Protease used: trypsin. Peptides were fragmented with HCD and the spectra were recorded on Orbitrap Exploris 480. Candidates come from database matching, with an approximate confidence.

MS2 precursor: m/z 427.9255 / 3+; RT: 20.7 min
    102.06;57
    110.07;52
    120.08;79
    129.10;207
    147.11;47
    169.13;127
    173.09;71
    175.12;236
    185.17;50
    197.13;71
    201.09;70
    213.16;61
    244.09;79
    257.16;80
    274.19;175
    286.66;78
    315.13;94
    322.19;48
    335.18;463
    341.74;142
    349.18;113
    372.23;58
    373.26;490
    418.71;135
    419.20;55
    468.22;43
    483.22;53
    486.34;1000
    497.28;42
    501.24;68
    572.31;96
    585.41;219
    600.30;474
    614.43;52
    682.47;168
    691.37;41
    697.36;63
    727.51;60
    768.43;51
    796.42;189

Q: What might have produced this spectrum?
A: AEDKGVPVIVVR
Reliability: high, 99%

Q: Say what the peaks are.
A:
  175.12 y1
  274.19 y2
  373.26 y3
  486.34 y4
  585.41 y5
  682.47 y6
  341.74 y6²⁺
  201.09 b2
  501.24 b5
  600.30 b6
  697.36 b7
  349.18 b7²⁺
  796.42 b8
  257.16 y2-NH3
  483.22 b5-H2O
  173.09 a2
  572.31 a6
  768.43 a8
  169.13 int VP-CO
  185.17 int VI-CO
  197.13 int VP
  213.16 int VI
  102.06 imm. E

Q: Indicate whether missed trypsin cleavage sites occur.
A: 1 left uncut: after K4.

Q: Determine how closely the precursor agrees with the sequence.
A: Theory gives m/z 427.9224; the error is then +7.3 ppm.

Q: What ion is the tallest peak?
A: At m/z 486.34: y4, corresponding to the last 4 residues (IVVR), charge 1+.

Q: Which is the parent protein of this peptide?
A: AAA domain-containing protein (C3Y92_09495, A0A4P6HJQ3, Solidesulfovibrio carbinolicus), residues 296 to 307.